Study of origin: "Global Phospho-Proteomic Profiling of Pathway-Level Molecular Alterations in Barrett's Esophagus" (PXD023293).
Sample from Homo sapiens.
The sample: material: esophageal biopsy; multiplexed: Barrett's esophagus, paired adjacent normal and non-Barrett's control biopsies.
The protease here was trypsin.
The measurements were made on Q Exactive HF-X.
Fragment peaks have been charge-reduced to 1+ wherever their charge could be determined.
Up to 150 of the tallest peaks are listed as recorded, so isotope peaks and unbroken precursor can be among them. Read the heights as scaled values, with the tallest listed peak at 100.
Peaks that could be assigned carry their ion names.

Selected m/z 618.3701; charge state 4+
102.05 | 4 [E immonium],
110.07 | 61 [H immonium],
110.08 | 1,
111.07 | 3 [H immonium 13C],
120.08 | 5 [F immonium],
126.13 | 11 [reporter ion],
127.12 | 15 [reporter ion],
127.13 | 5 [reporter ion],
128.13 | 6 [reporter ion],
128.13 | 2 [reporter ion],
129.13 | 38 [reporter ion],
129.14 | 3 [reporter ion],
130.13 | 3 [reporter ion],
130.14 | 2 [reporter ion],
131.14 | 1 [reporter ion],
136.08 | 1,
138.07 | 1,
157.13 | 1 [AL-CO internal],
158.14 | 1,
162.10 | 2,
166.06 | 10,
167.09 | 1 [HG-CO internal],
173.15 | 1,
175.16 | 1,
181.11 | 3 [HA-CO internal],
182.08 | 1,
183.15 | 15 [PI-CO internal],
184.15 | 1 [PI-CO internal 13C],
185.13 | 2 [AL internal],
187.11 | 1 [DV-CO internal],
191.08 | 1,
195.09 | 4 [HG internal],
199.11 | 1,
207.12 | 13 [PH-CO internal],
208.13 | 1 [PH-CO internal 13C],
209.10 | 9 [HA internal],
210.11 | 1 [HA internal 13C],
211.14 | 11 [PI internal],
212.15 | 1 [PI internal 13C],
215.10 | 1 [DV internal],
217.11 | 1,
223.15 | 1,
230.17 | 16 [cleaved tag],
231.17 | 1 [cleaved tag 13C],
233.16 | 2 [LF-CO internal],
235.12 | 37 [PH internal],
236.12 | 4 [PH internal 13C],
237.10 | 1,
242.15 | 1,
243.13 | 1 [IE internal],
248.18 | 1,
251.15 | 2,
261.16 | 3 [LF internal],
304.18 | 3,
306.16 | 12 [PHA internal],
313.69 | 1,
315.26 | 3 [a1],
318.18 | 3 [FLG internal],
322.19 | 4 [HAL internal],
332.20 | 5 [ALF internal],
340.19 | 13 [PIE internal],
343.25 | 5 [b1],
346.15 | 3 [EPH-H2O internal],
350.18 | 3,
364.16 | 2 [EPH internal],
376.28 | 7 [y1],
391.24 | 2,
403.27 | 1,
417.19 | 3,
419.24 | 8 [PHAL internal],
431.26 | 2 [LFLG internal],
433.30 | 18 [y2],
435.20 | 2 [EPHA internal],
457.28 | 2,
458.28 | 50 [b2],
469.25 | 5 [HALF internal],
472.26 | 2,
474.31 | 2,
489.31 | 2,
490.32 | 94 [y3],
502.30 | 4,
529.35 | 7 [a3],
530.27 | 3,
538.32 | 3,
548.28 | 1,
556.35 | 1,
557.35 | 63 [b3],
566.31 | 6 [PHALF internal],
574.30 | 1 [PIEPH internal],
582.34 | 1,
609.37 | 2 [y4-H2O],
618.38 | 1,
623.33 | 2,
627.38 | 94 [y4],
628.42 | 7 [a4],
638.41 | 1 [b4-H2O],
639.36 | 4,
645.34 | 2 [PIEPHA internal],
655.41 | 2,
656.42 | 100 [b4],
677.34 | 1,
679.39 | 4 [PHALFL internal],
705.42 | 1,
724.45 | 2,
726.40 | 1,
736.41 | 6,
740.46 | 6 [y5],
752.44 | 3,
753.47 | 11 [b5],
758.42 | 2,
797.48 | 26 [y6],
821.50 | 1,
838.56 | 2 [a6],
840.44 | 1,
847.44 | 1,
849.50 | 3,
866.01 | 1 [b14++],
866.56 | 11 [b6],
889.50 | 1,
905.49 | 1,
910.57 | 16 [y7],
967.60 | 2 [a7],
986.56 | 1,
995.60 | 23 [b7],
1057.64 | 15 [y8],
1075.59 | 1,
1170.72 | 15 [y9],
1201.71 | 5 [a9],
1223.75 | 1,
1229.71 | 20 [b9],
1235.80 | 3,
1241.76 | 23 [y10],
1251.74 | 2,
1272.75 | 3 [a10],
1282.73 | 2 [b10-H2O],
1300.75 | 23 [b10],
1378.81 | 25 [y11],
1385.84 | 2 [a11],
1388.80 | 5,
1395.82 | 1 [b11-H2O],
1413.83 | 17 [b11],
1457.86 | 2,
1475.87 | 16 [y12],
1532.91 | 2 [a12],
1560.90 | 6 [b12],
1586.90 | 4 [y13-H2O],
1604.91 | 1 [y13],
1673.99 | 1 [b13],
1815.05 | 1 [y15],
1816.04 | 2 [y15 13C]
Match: [TMT6plex]-IDVVPIEPHALFLGIHGGK[TMT6plex] - 99%
Modified residues: a TMT 6/10/11-plex tag on the N-terminus and a TMT 6/10/11-plex tag on K19 | Formula: C111[13C]8H190N26[15N]2O28 | Bond coverage: 18 of 18 | Protein match: Interleukin-1 receptor antagonist protein (IL1RN, P18510) | Location: 71-89 | Protein's organism: Homo sapiens | Precursor neutral mass: 2469.451 Da | Order not shown by the fragments: none